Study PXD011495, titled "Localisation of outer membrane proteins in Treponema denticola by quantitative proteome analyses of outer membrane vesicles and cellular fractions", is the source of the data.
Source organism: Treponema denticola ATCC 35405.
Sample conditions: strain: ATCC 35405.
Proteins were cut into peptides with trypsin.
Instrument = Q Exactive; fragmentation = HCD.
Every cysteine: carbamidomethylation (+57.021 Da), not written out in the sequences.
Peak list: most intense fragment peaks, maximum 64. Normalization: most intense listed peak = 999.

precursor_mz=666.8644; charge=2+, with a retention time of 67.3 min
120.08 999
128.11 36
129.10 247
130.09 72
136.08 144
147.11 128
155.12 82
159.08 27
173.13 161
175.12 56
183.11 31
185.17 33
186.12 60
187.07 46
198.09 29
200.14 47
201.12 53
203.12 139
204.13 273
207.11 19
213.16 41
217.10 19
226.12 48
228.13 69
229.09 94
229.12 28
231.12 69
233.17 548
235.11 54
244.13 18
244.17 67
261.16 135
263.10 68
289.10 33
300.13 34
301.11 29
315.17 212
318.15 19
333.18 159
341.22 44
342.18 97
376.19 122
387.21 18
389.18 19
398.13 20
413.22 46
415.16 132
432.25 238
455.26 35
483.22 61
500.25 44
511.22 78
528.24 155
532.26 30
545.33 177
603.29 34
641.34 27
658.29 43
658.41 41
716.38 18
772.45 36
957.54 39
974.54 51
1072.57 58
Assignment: LFDANNIIVEGK
Certainty: confident, 99%
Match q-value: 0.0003 | Organism: Treponema denticola | Observed mass: 1331.714 Da | Residues the ladder does not order: L1-F2, A4-N5
Fragment ions:
* 120.08 = imm(F)
* 233.17 = a2+
* 204.13 = y2+
* 129.10 = y1-H2O+
* 432.25 = y4+
* 315.17 = y3-H2O+
* 545.33 = y5+
* 333.18 = y3+
* 261.16 = b2+
* 415.16 = internal DANN
* 147.11 = y1+
* 376.19 = b3+
* 342.18 = internal NNI
* 229.09 = internal NN
* 130.09 = y1-NH3+
* 228.13 = internal NI
* 263.10 = internal FD
* 186.12 = y2-H2O+
* 1072.57 = y10+
* 235.11 = internal FD-CO
* 201.12 = internal VE-CO
* 200.14 = internal NI-CO
* 187.07 = internal DA
* 413.22 = internal ANNI
* 341.22 = internal NII
* 658.29 = b6-NH3+
* 213.16 = internal IV
* 658.41 = y6+
* 957.54 = y9+
* 772.45 = y7+
* 455.26 = internal NNII
* 300.13 = internal ANN
* 185.17 = internal IV-CO
* 301.11 = internal DAN
* 229.12 = internal VE
* 159.08 = internal DA-CO